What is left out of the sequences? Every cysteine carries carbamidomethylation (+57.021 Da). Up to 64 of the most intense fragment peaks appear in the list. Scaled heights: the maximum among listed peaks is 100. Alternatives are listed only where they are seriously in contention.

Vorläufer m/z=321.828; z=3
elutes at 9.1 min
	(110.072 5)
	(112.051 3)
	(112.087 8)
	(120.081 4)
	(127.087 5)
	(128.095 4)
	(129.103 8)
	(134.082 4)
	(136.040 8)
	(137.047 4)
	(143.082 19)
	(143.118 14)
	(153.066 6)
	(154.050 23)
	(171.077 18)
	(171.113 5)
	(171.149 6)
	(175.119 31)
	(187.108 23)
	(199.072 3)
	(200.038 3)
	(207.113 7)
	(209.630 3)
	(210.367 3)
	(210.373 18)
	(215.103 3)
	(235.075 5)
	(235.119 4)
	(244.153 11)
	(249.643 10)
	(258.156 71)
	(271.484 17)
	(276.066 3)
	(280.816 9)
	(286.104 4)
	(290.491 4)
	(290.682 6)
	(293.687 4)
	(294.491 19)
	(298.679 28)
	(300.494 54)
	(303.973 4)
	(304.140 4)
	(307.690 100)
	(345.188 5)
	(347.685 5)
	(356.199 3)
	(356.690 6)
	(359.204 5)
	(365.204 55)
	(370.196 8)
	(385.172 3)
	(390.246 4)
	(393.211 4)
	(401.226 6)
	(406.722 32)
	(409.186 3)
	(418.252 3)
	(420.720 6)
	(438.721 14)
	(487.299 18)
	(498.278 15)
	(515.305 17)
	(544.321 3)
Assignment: SM(ox)DVPSRR
ID confidence: 99%
Calculated mass: 962.4604 Da
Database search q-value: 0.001
Protein's organism: Mus musculus
Neutral mass: 962.462 Da
Residues whose order the peaks leave open: S6-R7
Marked peaks: 112.09 (Imm-R-NH3), 171.08 (b2-CH4SO), 175.12 (y1), 187.11 (int(DV-CO)), 209.63 (y3²⁺), 215.10 (int(DV)), 235.08 (b2), 249.64 (y4-NH3²⁺), 258.16 (y4²⁺), 286.10 (b3-CH4SO), 300.49 (p-CH4SO³⁺), 307.69 (y5²⁺), 356.20 (y6-H2O²⁺), 356.69 (y6-NH3²⁺), 365.20 (y6²⁺), 385.17 (b4-CH4SO), 401.23 (y3-NH3), 406.72 (y7-CH4SO²⁺), 418.25 (y3), 438.72 (y7²⁺), 498.28 (y4-NH3), 515.31 (y4)

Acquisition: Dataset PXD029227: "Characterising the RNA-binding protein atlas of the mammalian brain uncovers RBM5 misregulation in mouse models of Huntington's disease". Organism(s): Mus musculus. The sample: material: brain hemisphere dissociated cells; genotype: wild type (R6/2 littermate); treatment: UV cross-linked (254 nm); extract: oligo(dT) pull-down of RNA-bound peptides; method: Q Exactive HF, C18 nanoLC, DDA. Proteolytic enzyme: trypsin. These are HCD spectra.